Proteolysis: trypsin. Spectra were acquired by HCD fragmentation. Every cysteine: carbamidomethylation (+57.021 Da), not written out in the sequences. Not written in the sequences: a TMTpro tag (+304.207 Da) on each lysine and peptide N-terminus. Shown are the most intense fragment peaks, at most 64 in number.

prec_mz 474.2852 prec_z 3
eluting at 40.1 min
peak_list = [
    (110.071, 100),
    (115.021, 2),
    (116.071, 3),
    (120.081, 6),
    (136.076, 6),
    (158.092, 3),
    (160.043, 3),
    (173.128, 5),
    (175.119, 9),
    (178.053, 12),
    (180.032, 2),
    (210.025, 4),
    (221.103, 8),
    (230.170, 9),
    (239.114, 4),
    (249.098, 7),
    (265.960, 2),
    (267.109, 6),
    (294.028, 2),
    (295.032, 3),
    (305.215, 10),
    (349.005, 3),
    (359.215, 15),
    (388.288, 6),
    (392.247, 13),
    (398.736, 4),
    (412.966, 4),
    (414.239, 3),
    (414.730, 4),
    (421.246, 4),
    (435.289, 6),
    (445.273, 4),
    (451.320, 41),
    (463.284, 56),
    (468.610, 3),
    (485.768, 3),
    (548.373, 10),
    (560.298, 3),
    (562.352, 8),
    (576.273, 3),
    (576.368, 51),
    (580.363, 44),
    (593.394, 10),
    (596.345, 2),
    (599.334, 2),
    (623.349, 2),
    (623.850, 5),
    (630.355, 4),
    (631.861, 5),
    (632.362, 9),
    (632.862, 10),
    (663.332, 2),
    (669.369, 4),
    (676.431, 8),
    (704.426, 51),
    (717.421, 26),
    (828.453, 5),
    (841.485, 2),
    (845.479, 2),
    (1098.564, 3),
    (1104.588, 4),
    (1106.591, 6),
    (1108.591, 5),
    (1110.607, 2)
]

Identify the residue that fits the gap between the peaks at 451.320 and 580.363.
With a residue mass of 129.043, glutamate (E) matches the gap of 129.043.

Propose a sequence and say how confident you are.
SALQHEK
Probability: 99%

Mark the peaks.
{"110.071": "H immonium", "239.114": "int(HE-CO)", "249.098": "int(HE-H2O)", "267.109": "int(HE)", "305.215": "tag ion", "359.215": "y3^2", "392.247": "b1", "414.239": "y4-H2O^2", "414.730": "y4-NH3^2", "421.246": "b5^2", "435.289": "a2", "445.273": "b2-H2O", "451.320": "y1", "463.284": "b2", "468.610": "precursor-NH3^3", "485.768": "b6^2", "548.373": "a3", "562.352": "y2-H2O", "576.368": "b3", "580.363": "y2", "676.431": "a4", "704.426": "b4", "717.421": "y3", "828.453": "y4-NH3", "841.485": "b5", "845.479": "y4"}